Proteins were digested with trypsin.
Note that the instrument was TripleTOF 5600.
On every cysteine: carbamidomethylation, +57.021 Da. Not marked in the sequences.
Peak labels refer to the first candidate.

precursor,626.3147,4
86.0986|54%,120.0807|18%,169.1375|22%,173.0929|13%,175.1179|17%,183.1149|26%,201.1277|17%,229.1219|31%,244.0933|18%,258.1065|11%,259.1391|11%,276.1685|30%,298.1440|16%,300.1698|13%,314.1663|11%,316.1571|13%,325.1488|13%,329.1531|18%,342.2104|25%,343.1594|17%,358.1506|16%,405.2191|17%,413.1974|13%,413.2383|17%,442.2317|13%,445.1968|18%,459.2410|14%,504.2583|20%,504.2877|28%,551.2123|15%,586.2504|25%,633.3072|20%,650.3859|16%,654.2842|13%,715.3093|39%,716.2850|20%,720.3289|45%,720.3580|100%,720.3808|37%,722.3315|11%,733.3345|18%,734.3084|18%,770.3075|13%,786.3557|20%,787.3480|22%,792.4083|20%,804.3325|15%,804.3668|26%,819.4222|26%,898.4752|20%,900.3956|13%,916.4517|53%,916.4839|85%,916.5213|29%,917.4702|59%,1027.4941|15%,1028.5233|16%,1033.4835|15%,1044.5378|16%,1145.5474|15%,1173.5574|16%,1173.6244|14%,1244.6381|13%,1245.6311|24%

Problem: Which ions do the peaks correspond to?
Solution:
y1 175.1179
y2 276.1685
y3 405.2191
y4 504.2877
y6 720.3580
y7 819.4222
y8 916.4839
y9 1044.5378
y10 1173.5574
y11 1244.6381
b2 229.1219
b3 343.1594
b5 586.2504
b7 804.3668
b10 1145.5474
y2-NH3 259.1391
y8-H2O 898.4752
y9-NH3 1027.4941
b3-H2O 325.1488
b6-H2O 715.3093
b6-NH3 716.2850
b7-H2O 786.3557
b8-NH3 900.3956
a2 201.1277
int NE 244.0933
int IAEQ 442.2317
int SEVE 445.1968
L/I immonium 86.0986
F immonium 120.0807

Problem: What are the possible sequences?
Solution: EVNENFAIDLIAEQPVSEVETR (prob. 0.99)

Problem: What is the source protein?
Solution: NADH dehydrogenase [ubiquinone] iron-sulfur protein 6, mitochondrial (NDUFS6, O75380), residues 62 to 83.

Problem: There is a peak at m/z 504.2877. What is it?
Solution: At m/z 504.2877 the ion is y4, which denotes the last 4 residues (VETR), charge 1+.

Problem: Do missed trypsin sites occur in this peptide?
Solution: It has none.

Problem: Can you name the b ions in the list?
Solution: b2, b3, b5, b7 and b10.